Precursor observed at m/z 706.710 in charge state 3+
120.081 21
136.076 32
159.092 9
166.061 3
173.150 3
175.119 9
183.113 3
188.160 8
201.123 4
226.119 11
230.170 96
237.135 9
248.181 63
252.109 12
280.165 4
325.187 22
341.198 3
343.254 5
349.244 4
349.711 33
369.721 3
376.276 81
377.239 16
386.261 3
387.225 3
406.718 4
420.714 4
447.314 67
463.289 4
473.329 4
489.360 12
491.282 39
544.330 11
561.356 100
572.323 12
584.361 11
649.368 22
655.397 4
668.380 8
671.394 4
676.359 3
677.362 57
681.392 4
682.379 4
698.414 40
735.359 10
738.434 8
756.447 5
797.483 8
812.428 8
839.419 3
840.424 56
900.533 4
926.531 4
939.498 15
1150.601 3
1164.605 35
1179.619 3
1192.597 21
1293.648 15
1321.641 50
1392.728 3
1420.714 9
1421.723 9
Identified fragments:
ion	m/z
y1	376.276
y2	447.314
y3	561.356
y4	698.414
y4^2	349.711
y5	797.483
y6	926.531
b1	377.239
b2	491.282
b3	677.362
b4	840.424
b5	939.498
b8	1192.597
b9	1321.641
b10	1420.714
y3-17	544.330
y4-17	681.392
y4-17^2	341.198
a1	349.244
a2	463.289
a3	649.368
a4	812.428
a8	1164.605
a9	1293.648
internal-VH	237.135
internal-HN	252.109
immonium F	120.081
immonium Y	136.076
immonium W	159.092
cleaved tag	230.170
b10 isotope	1421.723
Ranked matches: {"(tmt)-FNWYVD(-h2o)GVEVHNAK(tmt)": "85%"}
PTMs: a TMT 6/10/11-plex tag on the N-terminus, dehydration on D6 and a TMT 6/10/11-plex tag on K14
Elemental formula: C94[13C]8H146N22[15N]2O25
Monoisotopic mass: 2117.1100 Da
Intensity explained: 78%
Backbone bonds with an ion: 11 of 13
Precursor neutral mass: 2117.108 Da

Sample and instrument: Sample from Homo sapiens. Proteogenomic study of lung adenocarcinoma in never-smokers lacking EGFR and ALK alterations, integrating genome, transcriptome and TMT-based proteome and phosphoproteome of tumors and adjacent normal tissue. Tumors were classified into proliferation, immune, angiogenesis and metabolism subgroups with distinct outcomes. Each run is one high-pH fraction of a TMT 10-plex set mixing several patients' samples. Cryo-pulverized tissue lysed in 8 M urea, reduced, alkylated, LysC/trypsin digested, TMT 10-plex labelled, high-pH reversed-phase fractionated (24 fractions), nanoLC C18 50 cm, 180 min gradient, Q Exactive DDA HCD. Peptides were produced with trypsin as the protease. Mass spectrometer: Q Exactive. Fragmentation method: HCD.